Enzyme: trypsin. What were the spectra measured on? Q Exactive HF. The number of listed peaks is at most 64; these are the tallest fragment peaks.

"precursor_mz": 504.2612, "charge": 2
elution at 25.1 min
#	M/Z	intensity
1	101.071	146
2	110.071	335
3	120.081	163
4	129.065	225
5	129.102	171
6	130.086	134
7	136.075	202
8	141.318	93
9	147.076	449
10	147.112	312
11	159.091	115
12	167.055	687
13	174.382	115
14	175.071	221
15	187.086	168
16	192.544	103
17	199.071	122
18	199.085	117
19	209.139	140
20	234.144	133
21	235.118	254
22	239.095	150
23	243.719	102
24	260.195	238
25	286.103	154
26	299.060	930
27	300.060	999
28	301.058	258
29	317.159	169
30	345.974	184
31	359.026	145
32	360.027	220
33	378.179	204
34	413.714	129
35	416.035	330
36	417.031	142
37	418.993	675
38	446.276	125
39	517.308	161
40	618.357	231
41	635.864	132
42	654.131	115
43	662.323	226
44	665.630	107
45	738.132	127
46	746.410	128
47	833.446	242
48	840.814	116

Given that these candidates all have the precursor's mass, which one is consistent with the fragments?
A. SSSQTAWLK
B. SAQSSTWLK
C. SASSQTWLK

SSSQTAWLK, candidate A. Matched ions (b and y): 8 for A, 3 for B and 3 for C.

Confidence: very strong, 99%
Annotation: imm Q at 101.071; y_1-H2O at 129.102; y_1-NH3 at 130.086; a_2 at 147.076; y_1 at 147.112; imm W at 159.091; b_2 at 175.071; y_2 at 260.195; y_3 at 446.276; y_4 at 517.308; y_5 at 618.357; y_6 at 746.410; y_7 at 833.446